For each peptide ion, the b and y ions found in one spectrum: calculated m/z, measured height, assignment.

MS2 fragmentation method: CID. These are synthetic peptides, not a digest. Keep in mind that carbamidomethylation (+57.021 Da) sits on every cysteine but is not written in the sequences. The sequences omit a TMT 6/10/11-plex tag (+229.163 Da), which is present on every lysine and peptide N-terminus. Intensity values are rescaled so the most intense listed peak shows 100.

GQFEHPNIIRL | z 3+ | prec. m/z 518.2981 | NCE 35
(288.20, 5) "y2+"
(363.24, 58) "y6++"
(401.29, 26) "y3+"
(415.25, 76) "b2+"
(431.77, 14) "y7++"
(463.24, 3) "b6++"
(496.29, 1) "y8++"
(514.37, 2) "y4+"
(520.26, 1) "b7++"
(562.32, 14) "b3+"
(576.80, 7) "b8++"
(628.41, 18) "y5+"
(633.35, 7) "b9++"
(691.36, 67) "b4+"
(725.47, 100) "y6+"
(828.42, 37) "b5+"
(862.53, 4) "y7+"

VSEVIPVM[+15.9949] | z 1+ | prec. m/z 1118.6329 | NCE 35
(362.17, 2) "y3+"
(416.27, 5) "b2+"
(545.31, 32) "b3+"
(644.38, 59) "b4+"
(757.47, 100) "b5+"
(953.59, 7) "b7+"

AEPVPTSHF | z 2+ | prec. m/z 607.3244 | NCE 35
(301.21, 3) "b1+"
(303.15, 25) "y2+"
(390.18, 12) "y3+"
(430.25, 24) "b2+"
(491.22, 3) "y4+"
(524.78, 40) "b8++"
(527.30, 4) "b3+"
(588.28, 55) "y5+"
(626.37, 100) "b4+"
(723.42, 2) "b5+"
(784.40, 9) "y7+"
(824.47, 26) "b6+"
(911.50, 59) "b7+"
(913.44, 5) "y8+"
(1048.56, 1) "b8+"

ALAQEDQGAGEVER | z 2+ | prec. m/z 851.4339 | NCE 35
(301.21, 50) "b1+"
(403.23, 26) "y3+"
(414.29, 67) "b2+"
(485.33, 57) "b3+"
(532.27, 5) "y4+"
(589.29, 17) "y5+"
(613.39, 45) "b4+"
(660.33, 10) "y6+"
(717.35, 29) "y7+"
(742.43, 67) "b5+"
(845.41, 2) "y8+"
(857.46, 100) "b6+"
(960.44, 57) "y9+"
(985.52, 29) "b7+"
(1042.54, 19) "b8+"
(1089.48, 26) "y10+"
(1113.57, 29) "b9+"
(1170.60, 7) "b10+"
(1217.54, 33) "y11+"
(1288.58, 60) "y12+"
(1299.64, 33) "b11+"
(1398.71, 12) "b12+"
(1401.66, 40) "y13+"
(1527.75, 29) "b13+"

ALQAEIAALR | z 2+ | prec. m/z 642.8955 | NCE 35
(272.18, 2) "y5++"
(288.20, 3) "y2+"
(301.21, 40) "b1+"
(359.24, 6) "y3+"
(372.22, 11) "y7++"
(414.29, 39) "b2+"
(430.28, 11) "y4+"
(542.35, 40) "b3+"
(543.36, 92) "y5+"
(613.39, 26) "b4+"
(672.40, 17) "y6+"
(742.43, 100) "b5+"
(743.44, 64) "y7+"
(855.51, 35) "b6+"
(871.50, 40) "y8+"
(926.55, 41) "b7+"
(984.58, 60) "y9+"
(997.59, 57) "b8+"
(1110.67, 27) "b9+"

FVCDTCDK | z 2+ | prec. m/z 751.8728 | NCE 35
(376.28, 84) "y1+"
(377.24, 47) "b1+"
(476.31, 28) "b2+"
(491.30, 8) "y2+"
(636.34, 17) "b3+"
(651.33, 11) "y3+"
(852.41, 5) "b5+"
(867.41, 11) "y5+"
(1012.44, 4) "b6+"
(1027.44, 36) "y6+"
(1126.51, 32) "y7+"
(1127.47, 100) "b7+"

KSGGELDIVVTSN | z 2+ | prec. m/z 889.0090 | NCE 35
(420.21, 1) "y4+"
(515.82, 2) "b6++"
(519.28, 1) "y5+"
(573.33, 58) "b7++"
(587.43, 2) "b1+"
(629.87, 35) "b8++"
(632.36, 1) "y6+"
(679.41, 100) "b9++"
(728.94, 98) "b10++"
(779.47, 34) "b11++"
(822.98, 10) "b12++"
(917.55, 3) "b5+"
(1030.63, 3) "b6+"
(1145.66, 9) "b7+"
(1258.74, 7) "b8+"
(1357.81, 10) "b9+"
(1456.88, 5) "b10+"